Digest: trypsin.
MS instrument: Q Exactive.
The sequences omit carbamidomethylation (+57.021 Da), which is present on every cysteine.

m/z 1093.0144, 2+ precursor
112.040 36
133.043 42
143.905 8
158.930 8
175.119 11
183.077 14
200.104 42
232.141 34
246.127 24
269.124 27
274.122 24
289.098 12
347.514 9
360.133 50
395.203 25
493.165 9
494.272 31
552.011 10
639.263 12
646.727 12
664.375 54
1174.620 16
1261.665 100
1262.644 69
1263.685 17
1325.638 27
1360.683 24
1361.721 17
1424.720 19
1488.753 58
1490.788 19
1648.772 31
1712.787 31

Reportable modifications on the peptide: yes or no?
The answer is yes: oxidation on M13.

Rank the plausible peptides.
AQCLCGAVSGGEM(+15.99)ALGIVYGR 99%

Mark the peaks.
y1	175.119
y2	232.141
y3	395.203
y4	494.272
y6	664.375
y13	1325.638
y14	1424.720
y17	1712.787
b2	200.104
b3	360.133
y12-CH4SO	1174.620
b2-NH3	183.077
internal CGA	289.098
immonium C(cam)	133.043

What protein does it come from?
C_GCAxxG_C_C family protein (TPE_0928, S6A892, Treponema pedis), residues 60 to 80.

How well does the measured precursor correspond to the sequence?
Theoretical m/z 1093.0136; mass error +0.8 ppm.